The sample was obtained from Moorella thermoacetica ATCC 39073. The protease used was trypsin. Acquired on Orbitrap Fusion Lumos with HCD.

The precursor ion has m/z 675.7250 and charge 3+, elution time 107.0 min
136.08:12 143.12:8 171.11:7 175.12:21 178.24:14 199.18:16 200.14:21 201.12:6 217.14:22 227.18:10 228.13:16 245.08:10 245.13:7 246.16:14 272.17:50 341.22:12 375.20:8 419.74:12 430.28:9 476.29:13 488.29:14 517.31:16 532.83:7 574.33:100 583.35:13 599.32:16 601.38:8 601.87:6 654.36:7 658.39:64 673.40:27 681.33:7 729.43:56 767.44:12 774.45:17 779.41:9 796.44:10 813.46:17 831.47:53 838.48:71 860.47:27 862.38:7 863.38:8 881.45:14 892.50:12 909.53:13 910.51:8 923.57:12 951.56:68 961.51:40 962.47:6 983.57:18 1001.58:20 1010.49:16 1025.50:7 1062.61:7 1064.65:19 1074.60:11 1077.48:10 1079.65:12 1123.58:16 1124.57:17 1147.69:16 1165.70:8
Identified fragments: y1+ +R = 175.12 | y2+ +A = 246.16 | y3+ +E = 375.20 | y4+ +L = 488.29 | y6+ +GI = 658.39 | y7+ +A = 729.43 | y8+ +M = 860.47 | y9+ +T = 961.51 | y10+ +L = 1074.60 | b6+ = 654.36 | b7+ +L = 767.44 | b8+ +A = 838.48 | b8++ = 419.74 | b9+ +I = 951.56 | b9++ = 476.29 | b10+ +L = 1064.65 | b10++ = 532.83 | b11+ +T = 1165.70 | b11++ = 583.35 | b11-H2O+ = 1147.69 | a9+ = 923.57 | internal GI-CO = 143.12 | internal GI = 171.11 | internal IL-CO = 199.18 | internal IL = 227.18
Possible identities:
1. ATLRPDLAILTMAGILEAR (very strong, 99%)
Modifications: none
Theoretical neutral mass: 2024.1452 Da
Intensity explained: 46%
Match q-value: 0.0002
Stretches of unproven order: A1-D6, G14-I15